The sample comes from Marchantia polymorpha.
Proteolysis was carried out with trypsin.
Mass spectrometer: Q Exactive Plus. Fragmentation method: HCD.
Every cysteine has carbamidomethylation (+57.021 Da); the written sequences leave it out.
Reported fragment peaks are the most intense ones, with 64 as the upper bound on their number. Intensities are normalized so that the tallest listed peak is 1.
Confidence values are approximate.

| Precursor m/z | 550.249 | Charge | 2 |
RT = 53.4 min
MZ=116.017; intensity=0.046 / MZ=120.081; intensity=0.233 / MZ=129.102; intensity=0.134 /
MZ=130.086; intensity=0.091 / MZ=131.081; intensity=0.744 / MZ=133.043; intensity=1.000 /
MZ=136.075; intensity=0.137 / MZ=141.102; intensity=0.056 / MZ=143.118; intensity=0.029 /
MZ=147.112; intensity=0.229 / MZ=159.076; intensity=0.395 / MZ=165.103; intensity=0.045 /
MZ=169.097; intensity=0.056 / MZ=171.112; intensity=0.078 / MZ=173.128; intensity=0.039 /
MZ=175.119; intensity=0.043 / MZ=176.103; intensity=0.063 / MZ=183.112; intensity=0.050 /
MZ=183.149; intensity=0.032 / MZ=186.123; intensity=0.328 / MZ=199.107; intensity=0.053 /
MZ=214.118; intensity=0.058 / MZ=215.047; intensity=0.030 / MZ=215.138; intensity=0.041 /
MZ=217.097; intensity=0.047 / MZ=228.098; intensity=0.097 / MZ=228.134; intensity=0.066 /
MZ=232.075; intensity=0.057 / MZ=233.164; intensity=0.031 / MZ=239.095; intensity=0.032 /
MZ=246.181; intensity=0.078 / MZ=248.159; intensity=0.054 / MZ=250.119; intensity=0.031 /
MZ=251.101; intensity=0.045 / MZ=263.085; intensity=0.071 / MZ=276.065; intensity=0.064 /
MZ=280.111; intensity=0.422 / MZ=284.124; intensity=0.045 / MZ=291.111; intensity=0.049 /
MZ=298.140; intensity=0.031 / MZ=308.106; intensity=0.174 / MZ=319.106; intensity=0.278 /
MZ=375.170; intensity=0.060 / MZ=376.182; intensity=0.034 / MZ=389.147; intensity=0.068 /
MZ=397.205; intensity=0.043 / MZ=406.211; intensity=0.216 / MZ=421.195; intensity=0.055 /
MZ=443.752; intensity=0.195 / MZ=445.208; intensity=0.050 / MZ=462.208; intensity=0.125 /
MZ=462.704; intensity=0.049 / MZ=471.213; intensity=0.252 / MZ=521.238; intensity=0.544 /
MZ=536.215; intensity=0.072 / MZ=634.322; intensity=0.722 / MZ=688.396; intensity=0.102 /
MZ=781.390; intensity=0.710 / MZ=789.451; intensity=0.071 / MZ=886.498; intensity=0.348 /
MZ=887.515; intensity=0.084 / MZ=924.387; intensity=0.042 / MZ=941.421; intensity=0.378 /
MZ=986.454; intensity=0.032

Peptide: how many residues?
Length: 9 residues.

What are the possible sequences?
SACFIDCVK
Confidence: secure, 99%
Lower-ranked matches: nothing close

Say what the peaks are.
{"F immonium": 120.081, "y1-H2O+": 129.102, "y1-NH3+": 130.086, "a2+": 131.081, "C(cam) immonium": 133.043, "y1+": 147.112, "b2+": 159.076, "int AC": 232.075, "y2+": 246.181, "int DC": 276.065, "int CF-CO": 280.111, "a3+": 291.111, "int CF": 308.106, "b3+": 319.106, "int IDC": 389.147, "y3+": 406.211, "y7-H2O++": 462.208, "y7-NH3++": 462.704, "y7++": 471.213, "y4+": 521.238, "int CFID": 536.215, "y5+": 634.322, "y6+": 781.390, "y7-NH3+": 924.387, "y7+": 941.421}